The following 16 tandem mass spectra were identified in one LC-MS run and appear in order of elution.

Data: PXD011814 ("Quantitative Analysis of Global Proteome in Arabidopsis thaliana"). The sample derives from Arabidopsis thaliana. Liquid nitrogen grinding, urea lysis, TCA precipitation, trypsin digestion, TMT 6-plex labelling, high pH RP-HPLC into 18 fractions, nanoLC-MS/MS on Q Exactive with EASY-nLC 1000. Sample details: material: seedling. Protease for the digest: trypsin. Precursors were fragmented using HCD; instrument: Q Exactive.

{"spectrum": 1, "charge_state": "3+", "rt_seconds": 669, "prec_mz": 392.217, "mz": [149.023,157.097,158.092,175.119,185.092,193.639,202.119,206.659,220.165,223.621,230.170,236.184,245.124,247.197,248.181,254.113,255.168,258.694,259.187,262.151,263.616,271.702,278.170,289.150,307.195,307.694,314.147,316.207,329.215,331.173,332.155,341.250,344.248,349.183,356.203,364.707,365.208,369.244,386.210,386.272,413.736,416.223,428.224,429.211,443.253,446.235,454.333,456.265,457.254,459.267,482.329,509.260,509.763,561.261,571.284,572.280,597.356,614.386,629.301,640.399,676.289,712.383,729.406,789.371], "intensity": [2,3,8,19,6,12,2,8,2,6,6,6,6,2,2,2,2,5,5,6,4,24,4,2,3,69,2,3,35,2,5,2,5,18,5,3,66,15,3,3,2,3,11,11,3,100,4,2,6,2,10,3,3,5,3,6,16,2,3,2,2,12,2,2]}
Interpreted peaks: 175.119 is y1 +R, 262.151 is y2 +S, 349.183 is y3 +S, 446.235 is y4 +P, 223.621 is y4^2, 561.261 is y5 +D, 676.289 is y6 +D, 789.371 is y7 +L, 386.272 is b1 +[TMT6plex]-R, 193.639 is b1^2, 614.386 is b3 +LD, 307.694 is b3^2, 729.406 is b4 +D, 365.208 is b4^2, 413.736 is b5^2 +P, 457.254 is b6^2 +S, 158.092 is y1-NH3, 245.124 is y2-NH3, 331.173 is y3-H2O, 332.155 is y3-NH3, 428.224 is y4-H2O, 429.211 is y4-NH3, 482.329 is b2-NH3, 597.356 is b3-NH3, 712.383 is b4-NH3, 356.203 is b4-H2O^2, 386.210 is prec-H2O^3, 157.097 is int. PS-CO, 185.092 is int. PS, 230.170 is whole tag
Potential peptides:
1) [TMT6plex]-RLDDPSSR [near certain, 99%]
Elemental formula: C45[13C]4H84N15[15N]O17; Bond coverage: 7 of 7; Order taken from the database: none

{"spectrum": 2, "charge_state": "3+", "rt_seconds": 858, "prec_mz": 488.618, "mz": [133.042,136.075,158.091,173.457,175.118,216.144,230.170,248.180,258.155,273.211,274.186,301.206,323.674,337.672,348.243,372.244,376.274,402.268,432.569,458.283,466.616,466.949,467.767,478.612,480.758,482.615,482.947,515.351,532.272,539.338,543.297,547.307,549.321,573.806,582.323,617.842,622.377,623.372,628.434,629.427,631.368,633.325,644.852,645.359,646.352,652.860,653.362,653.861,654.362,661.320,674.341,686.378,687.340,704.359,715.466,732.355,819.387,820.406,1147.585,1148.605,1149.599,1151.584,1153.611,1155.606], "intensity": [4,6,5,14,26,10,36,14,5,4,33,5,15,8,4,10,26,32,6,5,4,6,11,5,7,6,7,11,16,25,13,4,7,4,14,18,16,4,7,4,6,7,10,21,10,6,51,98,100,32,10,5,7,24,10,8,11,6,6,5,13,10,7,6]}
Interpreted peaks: 175.118 is y1 +R, 402.268 is y5^2, 582.323 is y8^2 +AC[Carbamidomethyl]E, 301.206 is b1 +[TMT6plex]-A, 372.244 is b2 +A, 532.272 is b3 +C[Carbamidomethyl], 661.320 is b4 +E, 732.355 is b5 +A, 819.387 is b6 +S, 645.359 is b8^2 +LK[TMT6plex], 158.091 is y1-NH3, 515.351 is y2-NH3, 628.434 is y3-NH3, 715.466 is y4-NH3, 573.806 is y8-NH3^2, 273.211 is a1, 633.325 is a4, 704.359 is a5, 482.615 is prec-H2O^3, 482.947 is prec-NH3^3, 133.042 is Imm-C(cam), 230.170 is whole tag
Potential peptides:
1) [TMT6plex]-AAC[Carbamidomethyl]EASLK[TMT6plex]R [near certain, 99%]
Elemental formula: C56[13C]8H112N16[15N]2O18S; Bond coverage: 7 of 8; Order taken from the database: L7-K8

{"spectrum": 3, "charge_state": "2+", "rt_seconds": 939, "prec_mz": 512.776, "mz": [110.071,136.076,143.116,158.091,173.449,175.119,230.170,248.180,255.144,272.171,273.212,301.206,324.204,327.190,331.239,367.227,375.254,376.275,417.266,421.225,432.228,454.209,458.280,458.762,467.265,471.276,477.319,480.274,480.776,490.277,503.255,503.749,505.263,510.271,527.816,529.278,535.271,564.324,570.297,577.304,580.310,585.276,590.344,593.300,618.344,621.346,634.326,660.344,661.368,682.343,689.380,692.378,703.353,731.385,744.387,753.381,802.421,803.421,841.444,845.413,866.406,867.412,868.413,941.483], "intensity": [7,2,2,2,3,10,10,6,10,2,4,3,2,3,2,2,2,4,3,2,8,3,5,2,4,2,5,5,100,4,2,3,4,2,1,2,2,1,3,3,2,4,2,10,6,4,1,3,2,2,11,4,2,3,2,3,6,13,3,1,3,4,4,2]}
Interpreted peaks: 175.119 is y1 +R, 272.171 is y2 +P, 490.277 is y4 +FA, 577.304 is y5 +S, 301.206 is b1 +[TMT6plex]-A, 535.271 is b3 +M[Oxidation]S, 682.343 is b4 +F, 753.381 is b5 +A, 158.091 is y1-NH3, 255.144 is y2-NH3, 660.344 is y6-CH4SO, 471.276 is b3-CH4SO, 618.344 is b4-CH4SO, 689.380 is b5-CH4SO, 273.212 is a1, 480.776 is prec-CH4SO^2, 230.170 is whole tag
Potential peptides:
1) [TMT6plex]-AM[Oxidation]SFAPR [very likely, 90%]
Elemental formula: C42[13C]4H74N11[15N]O12S; Bond coverage: 6 of 6; Order taken from the database: none

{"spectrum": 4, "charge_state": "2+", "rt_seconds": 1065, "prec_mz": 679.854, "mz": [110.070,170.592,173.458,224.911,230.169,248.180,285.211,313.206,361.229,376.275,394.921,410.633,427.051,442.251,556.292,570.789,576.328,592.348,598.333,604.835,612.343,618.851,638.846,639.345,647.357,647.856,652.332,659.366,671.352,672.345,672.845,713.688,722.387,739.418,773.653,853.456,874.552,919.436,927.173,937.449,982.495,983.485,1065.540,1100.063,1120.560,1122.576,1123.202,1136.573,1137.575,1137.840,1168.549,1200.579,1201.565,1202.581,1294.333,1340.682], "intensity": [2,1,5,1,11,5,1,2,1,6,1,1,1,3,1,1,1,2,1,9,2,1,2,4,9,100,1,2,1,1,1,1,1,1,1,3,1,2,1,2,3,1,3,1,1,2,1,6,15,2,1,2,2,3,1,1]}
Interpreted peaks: 376.275 is y1 +K[TMT6plex], 592.348 is y3 +SE, 739.418 is y4 +F, 853.456 is y5 +N, 982.495 is y6 +E, 722.387 is y4-NH3, 442.251 is b2-CH4SO, 556.292 is b3-CH4SO, 919.436 is b6-CH4SO, 647.856 is prec-CH4SO^2, 230.169 is whole tag
Potential peptides:
1) [TMT6plex]-M[Oxidation]ENFSEK[TMT6plex] [very likely, 90%]
Elemental formula: C53[13C]8H97N11[15N]2O19S; Bond coverage: 5 of 6; Order taken from the database: S5-E6

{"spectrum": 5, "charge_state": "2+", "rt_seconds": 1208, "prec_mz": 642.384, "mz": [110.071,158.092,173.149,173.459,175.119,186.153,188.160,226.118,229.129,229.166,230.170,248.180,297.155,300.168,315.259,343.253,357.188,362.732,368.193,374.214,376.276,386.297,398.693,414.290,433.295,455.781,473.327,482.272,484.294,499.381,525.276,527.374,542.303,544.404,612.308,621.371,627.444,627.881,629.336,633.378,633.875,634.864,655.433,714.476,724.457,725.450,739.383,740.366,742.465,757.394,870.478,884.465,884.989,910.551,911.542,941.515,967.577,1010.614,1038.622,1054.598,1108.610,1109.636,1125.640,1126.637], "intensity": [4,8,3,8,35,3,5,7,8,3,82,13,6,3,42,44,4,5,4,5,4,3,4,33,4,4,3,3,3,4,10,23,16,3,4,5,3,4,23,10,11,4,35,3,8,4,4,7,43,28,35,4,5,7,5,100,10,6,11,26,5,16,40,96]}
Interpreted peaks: 175.119 is y1 +R, 374.214 is y4 +GAA, 542.303 is y6 +PA, 629.336 is y7 +S, 757.394 is y8 +Q, 870.478 is y9 +L, 941.515 is y10 +A, 343.253 is b1 +[TMT6plex]-I, 414.290 is b2 +A, 527.374 is b3 +L, 655.433 is b4 +Q, 742.465 is b5 +S, 910.551 is b7 +PA, 967.577 is b8 +G, 1038.622 is b9 +A, 158.092 is y1-NH3, 229.129 is y2-NH3, 300.168 is y3-NH3, 357.188 is y4-NH3, 525.276 is y6-NH3, 612.308 is y7-NH3, 739.383 is y8-H2O, 740.366 is y8-NH3, 724.457 is b5-H2O, 315.259 is a1, 386.297 is a2, 499.381 is a3, 1010.614 is a9, 633.378 is prec-H2O^2, 633.875 is prec-NH3^2, 226.118 is int. PAG, 297.155 is int. PAGA, 368.193 is int. PAGAA, 230.170 is whole tag
Potential peptides:
1) [TMT6plex]-IALQSPAGAAR [near certain, 99%]
Elemental formula: C53[13C]4H99N16[15N]O16; Bond coverage: 9 of 10; Order taken from the database: P6-A7

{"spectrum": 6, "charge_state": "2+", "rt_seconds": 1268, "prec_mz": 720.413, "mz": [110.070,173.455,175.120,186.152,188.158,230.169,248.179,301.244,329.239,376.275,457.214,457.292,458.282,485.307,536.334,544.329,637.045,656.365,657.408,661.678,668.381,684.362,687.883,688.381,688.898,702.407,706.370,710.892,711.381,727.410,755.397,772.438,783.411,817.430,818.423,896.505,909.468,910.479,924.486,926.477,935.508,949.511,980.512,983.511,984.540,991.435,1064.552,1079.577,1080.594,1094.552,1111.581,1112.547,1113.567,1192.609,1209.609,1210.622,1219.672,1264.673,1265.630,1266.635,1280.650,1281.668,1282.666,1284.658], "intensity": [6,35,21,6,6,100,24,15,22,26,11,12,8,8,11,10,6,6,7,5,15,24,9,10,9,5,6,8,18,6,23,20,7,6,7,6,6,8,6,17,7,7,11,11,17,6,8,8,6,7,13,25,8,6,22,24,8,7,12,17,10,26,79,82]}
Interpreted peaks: 376.275 is y1 +K[TMT6plex], 668.381 is y3 +YE, 783.411 is y4 +D, 896.505 is y5 +I, 983.511 is y6 +S, 1111.581 is y7 +Q, 329.239 is b1 +[TMT6plex]-V, 457.292 is b2 +Q, 544.329 is b3 +S, 657.408 is b4 +I, 772.438 is b5 +D, 935.508 is b6 +Y, 1064.552 is b7 +E, 1094.552 is y7-NH3, 301.244 is a1, 230.169 is whole tag
Potential peptides:
1) [TMT6plex]-VQSIDYEK[TMT6plex] [near certain, 99%]
Elemental formula: C59[13C]8H108N12[15N]2O20; Bond coverage: 7 of 7; Order taken from the database: none

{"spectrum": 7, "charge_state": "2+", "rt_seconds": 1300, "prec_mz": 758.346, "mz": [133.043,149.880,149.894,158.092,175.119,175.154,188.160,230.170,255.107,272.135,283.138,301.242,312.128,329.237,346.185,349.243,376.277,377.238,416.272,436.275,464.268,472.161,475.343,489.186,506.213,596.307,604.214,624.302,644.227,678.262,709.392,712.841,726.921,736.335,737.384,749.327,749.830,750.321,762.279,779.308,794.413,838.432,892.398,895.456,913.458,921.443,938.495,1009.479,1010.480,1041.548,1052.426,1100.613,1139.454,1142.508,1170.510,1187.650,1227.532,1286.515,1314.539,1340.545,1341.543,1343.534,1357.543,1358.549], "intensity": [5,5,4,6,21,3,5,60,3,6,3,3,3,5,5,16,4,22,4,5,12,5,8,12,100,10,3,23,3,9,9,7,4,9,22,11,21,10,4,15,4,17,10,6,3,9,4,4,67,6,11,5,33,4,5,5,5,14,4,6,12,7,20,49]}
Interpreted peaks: 175.119 is y1 +R, 346.185 is y3 +GN, 506.213 is y4 +C[Carbamidomethyl], 678.262 is y6 +GD, 779.308 is y7 +T, 892.398 is y8 +L, 1052.426 is y9 +C[Carbamidomethyl], 1139.454 is y10 +S, 377.238 is b1 +[TMT6plex]-F, 464.268 is b2 +S, 624.302 is b3 +C[Carbamidomethyl], 737.384 is b4 +L, 838.432 is b5 +T, 895.456 is b6 +G, 1010.480 is b7 +D, 1170.510 is b8 +C[Carbamidomethyl], 1227.532 is b9 +G, 158.092 is y1-NH3, 272.135 is y2-NH3, 489.186 is y4-NH3, 604.214 is y5-NH3, 762.279 is y7-NH3, 349.243 is a1, 436.275 is a2, 596.307 is a3, 709.392 is a4, 749.830 is prec-NH3^2, 133.043 is Imm-C(cam), 230.170 is whole tag
Potential peptides:
1) [TMT6plex]-FSC[Carbamidomethyl]LTGDC[Carbamidomethyl]GNR [near certain, 99%]
Elemental formula: C58[13C]4H99N18[15N]O21S2; Bond coverage: 10 of 10; Order taken from the database: none

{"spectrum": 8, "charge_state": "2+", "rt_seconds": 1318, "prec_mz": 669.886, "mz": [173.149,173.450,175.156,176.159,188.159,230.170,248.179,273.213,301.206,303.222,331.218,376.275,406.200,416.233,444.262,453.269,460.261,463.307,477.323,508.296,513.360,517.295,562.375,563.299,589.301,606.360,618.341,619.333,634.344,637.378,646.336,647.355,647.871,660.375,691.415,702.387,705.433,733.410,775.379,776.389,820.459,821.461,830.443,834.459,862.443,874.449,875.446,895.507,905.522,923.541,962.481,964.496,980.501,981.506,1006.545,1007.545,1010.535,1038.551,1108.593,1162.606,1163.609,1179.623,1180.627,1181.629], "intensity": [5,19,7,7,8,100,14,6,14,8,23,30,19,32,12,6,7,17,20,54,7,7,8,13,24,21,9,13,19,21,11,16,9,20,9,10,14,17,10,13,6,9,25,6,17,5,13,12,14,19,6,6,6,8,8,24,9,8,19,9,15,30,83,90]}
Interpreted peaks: 376.275 is y1 +K[TMT6plex], 477.323 is y2 +T, 606.360 is y3 +E, 705.433 is y4 +V, 923.541 is y6 +FA, 1038.551 is y7 +D, 301.206 is b1 +[TMT6plex]-A, 416.233 is b2 +D, 563.299 is b3 +F, 634.344 is b4 +A, 733.410 is b5 +V, 862.443 is b6 +E, 905.522 is y6-H2O, 453.269 is y6-H2O^2, 273.213 is a1, 834.459 is a6, 230.170 is whole tag
Potential peptides:
1) [TMT6plex]-ADFAVETK[TMT6plex] [near certain, 99%]
Elemental formula: C55[13C]8H101N11[15N]2O18; Bond coverage: 7 of 7; Order taken from the database: none

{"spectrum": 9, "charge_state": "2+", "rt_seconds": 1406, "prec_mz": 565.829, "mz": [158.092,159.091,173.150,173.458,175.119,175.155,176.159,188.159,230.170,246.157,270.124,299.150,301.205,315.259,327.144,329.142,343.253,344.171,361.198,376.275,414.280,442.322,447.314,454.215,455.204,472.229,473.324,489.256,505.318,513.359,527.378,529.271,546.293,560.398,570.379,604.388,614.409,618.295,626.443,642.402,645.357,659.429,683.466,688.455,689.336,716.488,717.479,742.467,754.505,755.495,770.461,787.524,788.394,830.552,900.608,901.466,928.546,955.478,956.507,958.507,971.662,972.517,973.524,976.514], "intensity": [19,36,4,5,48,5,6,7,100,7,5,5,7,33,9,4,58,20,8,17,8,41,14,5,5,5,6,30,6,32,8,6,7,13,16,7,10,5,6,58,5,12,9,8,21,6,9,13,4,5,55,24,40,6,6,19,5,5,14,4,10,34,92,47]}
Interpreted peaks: 175.119 is y1 +R, 361.198 is y2 +W, 489.256 is y3 +Q, 618.295 is y4 +E, 689.336 is y5 +A, 343.253 is b1 +[TMT6plex]-L, 442.322 is b2 +V, 513.359 is b3 +A, 642.402 is b4 +E, 770.461 is b5 +Q, 158.092 is y1-NH3, 344.171 is y2-NH3, 472.229 is y3-NH3, 315.259 is a1, 614.409 is a4, 742.467 is a5, 329.142 is int. AEQ, 159.091 is Imm-W, 230.170 is whole tag
Potential peptides:
1) [TMT6plex]-LVAEQWR [near certain, 99%]
Elemental formula: C49[13C]4H84N13[15N]O13; Bond coverage: 6 of 6; Order taken from the database: none

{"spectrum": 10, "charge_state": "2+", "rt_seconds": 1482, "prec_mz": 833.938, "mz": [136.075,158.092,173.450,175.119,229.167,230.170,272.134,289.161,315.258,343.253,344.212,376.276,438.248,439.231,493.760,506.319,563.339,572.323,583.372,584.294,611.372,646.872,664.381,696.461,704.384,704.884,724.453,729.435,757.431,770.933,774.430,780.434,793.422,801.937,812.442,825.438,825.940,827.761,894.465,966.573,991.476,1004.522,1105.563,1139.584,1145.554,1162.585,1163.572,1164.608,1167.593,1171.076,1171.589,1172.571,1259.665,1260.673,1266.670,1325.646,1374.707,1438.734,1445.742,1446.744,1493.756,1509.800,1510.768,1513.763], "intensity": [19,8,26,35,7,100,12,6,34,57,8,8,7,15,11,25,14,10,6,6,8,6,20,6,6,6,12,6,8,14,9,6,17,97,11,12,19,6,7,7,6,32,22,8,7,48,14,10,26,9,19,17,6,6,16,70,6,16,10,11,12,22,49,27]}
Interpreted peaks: 175.119 is y1 +R, 439.231 is y3 +TY, 344.212 is b1 +[TMT6plex]-N, 611.372 is b4 +GPI, 724.453 is b5 +I, 966.573 is b7 +LE, 158.092 is y1-NH3, 1259.665 is y11-CH4SO, 583.372 is a4, 696.461 is a5, 801.937 is prec-CH4SO^2, 136.075 is Imm-Y, 230.170 is whole tag, 1260.673 is y11-CH4SO 13C
Potential peptides:
1) [TMT6plex]-NGPIILEM[Oxidation]DTYR [very likely, 90%]
Elemental formula: C70[13C]4H120N17[15N]O23S; Bond coverage: 6 of 11; Order taken from the database: G2-I4, L6-E7, M8-D9, T10-Y11
Probable co-eluting peptide: [TMT6plex]-LYGPNTEYVINR (2+, m/z 834.45): 289.161 is y2, 506.319 is b2, 563.339 is b3, 664.381 is y5, 774.430 is b5, 793.422 is y6, 894.465 is y7, 1004.522 is b7, 1105.563 is y9, 1162.585 is y10, 1167.593 is b8, 1325.646 is y11

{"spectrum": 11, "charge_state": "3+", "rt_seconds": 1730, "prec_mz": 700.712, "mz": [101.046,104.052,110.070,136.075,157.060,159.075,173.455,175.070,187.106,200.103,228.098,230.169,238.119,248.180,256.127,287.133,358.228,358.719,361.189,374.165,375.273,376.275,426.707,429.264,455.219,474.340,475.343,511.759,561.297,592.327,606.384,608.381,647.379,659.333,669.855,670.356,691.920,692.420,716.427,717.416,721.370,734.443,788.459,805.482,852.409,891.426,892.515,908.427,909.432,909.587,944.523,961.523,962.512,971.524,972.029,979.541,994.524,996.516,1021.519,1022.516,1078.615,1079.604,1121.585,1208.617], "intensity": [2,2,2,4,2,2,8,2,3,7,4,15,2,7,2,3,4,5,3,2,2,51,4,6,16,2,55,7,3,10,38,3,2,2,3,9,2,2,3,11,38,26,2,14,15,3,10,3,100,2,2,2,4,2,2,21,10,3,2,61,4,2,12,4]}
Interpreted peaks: 376.275 is y1 +K[TMT6plex], 475.343 is y2 +V, 606.384 is y3 +M, 734.443 is y4 +Q, 805.482 is y5 +A, 892.515 is y6 +S, 979.541 is y7 +S, 1078.615 is y8 +V, 358.228 is b1 +[TMT6plex]-Q, 429.264 is b2 +A, 592.327 is b3 +Y, 721.370 is b4 +E, 852.409 is b5 +M, 909.432 is b6 +G, 1022.516 is b7 +L, 1121.585 is b8 +V, 1208.617 is b9 +S, 716.427 is y4-H2O, 717.416 is y4-NH3, 788.459 is y5-NH3, 961.523 is y7-H2O, 962.512 is y7-NH3, 891.426 is b6-H2O, 994.524 is a7, 157.060 is int. SS-H2O, 159.075 is int. SA, 175.070 is int. SS, 187.106 is int. VS, 200.103 is int. AQ, 287.133 is int. SAQ, 374.165 is int. SSAQ, 104.052 is Imm-M, 136.075 is Imm-Y, 230.169 is whole tag
Potential peptides:
1) [TMT6plex]-QAYEMGLVSSAQMVK[TMT6plex] [near certain, 99%]
Elemental formula: C86[13C]8H156N20[15N]2O27S2; Bond coverage: 14 of 14; Order taken from the database: none

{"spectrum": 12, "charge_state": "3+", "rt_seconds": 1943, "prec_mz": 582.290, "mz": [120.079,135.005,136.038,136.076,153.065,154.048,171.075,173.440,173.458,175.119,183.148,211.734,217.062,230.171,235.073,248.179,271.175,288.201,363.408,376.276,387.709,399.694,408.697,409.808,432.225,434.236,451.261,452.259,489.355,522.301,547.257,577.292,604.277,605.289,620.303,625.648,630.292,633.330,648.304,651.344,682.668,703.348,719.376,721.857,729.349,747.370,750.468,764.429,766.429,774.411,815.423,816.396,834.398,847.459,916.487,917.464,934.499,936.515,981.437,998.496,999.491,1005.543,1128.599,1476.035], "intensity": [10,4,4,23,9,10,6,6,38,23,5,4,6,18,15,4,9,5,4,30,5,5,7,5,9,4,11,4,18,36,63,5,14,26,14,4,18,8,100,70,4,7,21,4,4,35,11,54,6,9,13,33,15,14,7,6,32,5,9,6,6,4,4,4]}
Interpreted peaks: 175.119 is y1 +R, 288.201 is y2 +L, 451.261 is y3 +Y, 522.301 is y4 +A, 651.344 is y5 +E, 764.429 is y6 +I, 998.496 is y8 +SM[Oxidation], 432.225 is b2 +[TMT6plex]-SD, 547.257 is b3 +D, 648.304 is b4 +T, 747.370 is b5 +V, 834.398 is b6 +S, 981.437 is b7 +M[Oxidation], 271.175 is y2-NH3, 434.236 is y3-NH3, 633.330 is y5-H2O, 847.459 is y7-CH4SO, 934.499 is y8-CH4SO, 630.292 is b4-H2O, 816.396 is b6-H2O, 620.303 is a4, 719.376 is a5, 217.062 is int. SM[Oxidation]-H2O, 235.073 is int. SM[Oxidation], 136.076 is Imm-Y, 230.171 is whole tag, 999.491 is y8 13C
Potential peptides:
1) [TMT6plex]-SDDTVSM[Oxidation]IEAYLR [near certain, 99%]
Elemental formula: C71[13C]4H122N17[15N]O27S; Bond coverage: 11 of 12; Order taken from the database: S1-D2

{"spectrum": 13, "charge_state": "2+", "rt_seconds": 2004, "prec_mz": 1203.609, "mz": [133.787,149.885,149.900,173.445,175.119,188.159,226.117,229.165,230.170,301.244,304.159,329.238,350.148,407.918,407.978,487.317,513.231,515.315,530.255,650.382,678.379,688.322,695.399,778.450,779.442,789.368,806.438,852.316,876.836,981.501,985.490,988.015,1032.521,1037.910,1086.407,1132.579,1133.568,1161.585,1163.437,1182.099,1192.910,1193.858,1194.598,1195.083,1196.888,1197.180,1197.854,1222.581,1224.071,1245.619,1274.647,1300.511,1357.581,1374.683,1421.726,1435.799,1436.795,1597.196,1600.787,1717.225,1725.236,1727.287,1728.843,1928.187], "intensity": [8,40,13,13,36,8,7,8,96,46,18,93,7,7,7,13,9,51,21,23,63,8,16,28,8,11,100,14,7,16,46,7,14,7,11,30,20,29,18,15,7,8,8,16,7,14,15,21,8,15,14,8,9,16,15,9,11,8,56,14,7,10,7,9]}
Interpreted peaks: 175.119 is y1 +R, 304.159 is y2 +E, 530.255 is y4 +PE, 688.322 is y6 +GT, 789.368 is y7 +T, 985.490 is y9 +PV, 1374.683 is y12 +EIF, 1600.787 is y14 +PE, 1728.843 is y15 +Q, 329.238 is b1 +[TMT6plex]-V, 515.315 is b2 +W, 678.379 is b3 +Y, 806.438 is b4 +Q, 1032.521 is b6 +PE, 1161.585 is b7 +E, 1274.647 is b8 +I, 1421.726 is b9 +F, 513.231 is y4-NH3, 301.244 is a1, 487.317 is a2, 650.382 is a3, 1194.598 is prec-H2O^2, 1195.083 is prec-NH3^2, 226.117 is int. QP, 350.148 is int. WY, 230.170 is whole tag
Potential peptides:
1) [TMT6plex]-VWYQPEEIFPVTGTPEER [near certain, 99%]
Elemental formula: C109[13C]4H165N24[15N]O33; Bond coverage: 13 of 17; Order taken from the database: P5-E6, P10-V11, G13-T14, P15-E16

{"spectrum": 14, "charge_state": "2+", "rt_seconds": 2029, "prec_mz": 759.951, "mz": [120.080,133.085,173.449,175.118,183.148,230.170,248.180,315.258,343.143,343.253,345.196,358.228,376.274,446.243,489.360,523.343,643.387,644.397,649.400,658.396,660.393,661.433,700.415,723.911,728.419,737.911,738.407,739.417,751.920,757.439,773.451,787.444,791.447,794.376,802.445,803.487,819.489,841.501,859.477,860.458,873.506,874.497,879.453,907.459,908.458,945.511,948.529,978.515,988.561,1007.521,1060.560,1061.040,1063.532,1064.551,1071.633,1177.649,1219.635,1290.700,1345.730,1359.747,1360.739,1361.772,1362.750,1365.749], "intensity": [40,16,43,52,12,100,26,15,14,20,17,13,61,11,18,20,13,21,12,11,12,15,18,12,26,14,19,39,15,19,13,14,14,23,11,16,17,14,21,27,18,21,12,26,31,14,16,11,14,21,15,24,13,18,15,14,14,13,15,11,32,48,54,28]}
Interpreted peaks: 376.274 is y1 +K[TMT6plex], 649.400 is y3 +LC[Carbamidomethyl], 819.489 is y5 +GL, 948.529 is y6 +E, 345.196 is b1 +[TMT6plex]-D, 700.415 is b4 +LIE, 757.439 is b5 +G, 739.417 is b5-H2O, 230.170 is whole tag
Potential peptides:
1) [TMT6plex]-DLIEGLLC[Carbamidomethyl]K[TMT6plex] [very likely, 85%]
Elemental formula: C62[13C]8H121N13[15N]2O19S; Bond coverage: 6 of 8; Order taken from the database: L7-C8

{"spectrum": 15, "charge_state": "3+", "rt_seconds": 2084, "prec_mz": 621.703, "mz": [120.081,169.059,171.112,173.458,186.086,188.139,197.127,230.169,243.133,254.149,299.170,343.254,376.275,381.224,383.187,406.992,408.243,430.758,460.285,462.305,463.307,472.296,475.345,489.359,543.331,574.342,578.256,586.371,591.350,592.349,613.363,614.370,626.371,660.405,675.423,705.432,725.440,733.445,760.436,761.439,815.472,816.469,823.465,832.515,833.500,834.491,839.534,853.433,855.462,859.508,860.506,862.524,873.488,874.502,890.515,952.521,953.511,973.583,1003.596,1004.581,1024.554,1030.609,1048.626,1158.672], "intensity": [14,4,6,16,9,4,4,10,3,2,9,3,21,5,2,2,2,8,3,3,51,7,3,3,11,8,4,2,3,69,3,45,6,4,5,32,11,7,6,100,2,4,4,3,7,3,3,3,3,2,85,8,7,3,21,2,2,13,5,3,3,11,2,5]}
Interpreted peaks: 376.275 is y1 +K[TMT6plex], 463.307 is y2 +S, 592.349 is y3 +E, 705.432 is y4 +L, 890.515 is y6 +GQ, 1003.596 is y7 +L, 343.254 is b1 +[TMT6plex]-I, 472.296 is b2 +E, 543.331 is b3 +A, 614.370 is b4 +A, 761.439 is b5 +F, 860.506 is b6 +V, 973.583 is b7 +L, 1030.609 is b8 +G, 1158.672 is b9 +Q, 574.342 is y3-H2O, 815.472 is y5-H2O, 816.469 is y5-NH3, 408.243 is y5-H2O^2, 873.488 is y6-NH3, 586.371 is a4, 733.445 is a5, 832.515 is a6, 171.112 is int. LG, 186.086 is int. GQ, 243.133 is int. LE, 299.170 is int. LGQ, 120.081 is Imm-F, 230.169 is whole tag
Potential peptides:
1) [TMT6plex]-IEAAFVLGQLESK[TMT6plex] [near certain, 99%]
Elemental formula: C80[13C]8H145N17[15N]2O24; Bond coverage: 12 of 12; Order taken from the database: none
Probable co-eluting peptide: [TMT6plex]-VAPEVIAEYTVTALR (3+, m/z 621.02): 460.285 is y4, 626.371 is b4, 660.405 is y6, 725.440 is b5, 823.465 is y7

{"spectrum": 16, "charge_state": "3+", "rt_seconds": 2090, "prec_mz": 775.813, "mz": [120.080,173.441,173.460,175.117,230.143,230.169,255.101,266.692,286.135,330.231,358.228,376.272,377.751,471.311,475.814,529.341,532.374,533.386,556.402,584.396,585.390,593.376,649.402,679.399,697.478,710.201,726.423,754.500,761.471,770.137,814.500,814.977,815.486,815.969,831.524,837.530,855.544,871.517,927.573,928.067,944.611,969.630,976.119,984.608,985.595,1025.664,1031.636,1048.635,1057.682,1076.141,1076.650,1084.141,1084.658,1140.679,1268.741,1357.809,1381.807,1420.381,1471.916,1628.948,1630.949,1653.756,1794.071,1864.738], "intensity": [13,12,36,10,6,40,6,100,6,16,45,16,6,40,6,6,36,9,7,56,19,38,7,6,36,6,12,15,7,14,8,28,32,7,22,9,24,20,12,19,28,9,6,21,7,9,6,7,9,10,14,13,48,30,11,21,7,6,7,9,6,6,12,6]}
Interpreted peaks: 175.117 is y1 +R, 532.374 is y2 +K[TMT6plex], 266.692 is y2^2, 831.524 is y5 +ALD, 944.611 is y6 +L, 1057.682 is y7 +I, 529.341 is y7^2, 593.376 is y8^2 +Q, 1357.809 is y10 +GD, 679.399 is y10^2, 1628.948 is y13 +GTI, 814.977 is y13^2, 871.517 is y14^2 +I, 928.067 is y15^2 +L, 984.608 is y16^2 +L, 358.228 is b1 +[TMT6plex]-Q, 471.311 is b2 +L, 584.396 is b3 +L, 697.478 is b4 +I, 754.500 is b5 +G, 855.544 is b6 +T, 1025.664 is b8 +IG, 1140.679 is b9 +D, 1268.741 is b10 +Q, 1381.807 is b11 +I, 1794.071 is b15, 1076.141 is b16^2 +K[TMT6plex], 814.500 is y5-NH3, 927.573 is y6-NH3, 837.530 is b6-H2O, 330.231 is a1, 556.402 is a3, 770.137 is prec-NH3^3, 230.169 is whole tag, 1076.650 is b16^2 13C
Potential peptides:
1) [TMT6plex]-QLLIGTIGDQILALDK[TMT6plex]R [near certain, 99%]
Elemental formula: C99[13C]8H187N25[15N]2O29; Bond coverage: 14 of 16; Order taken from the database: A13-D15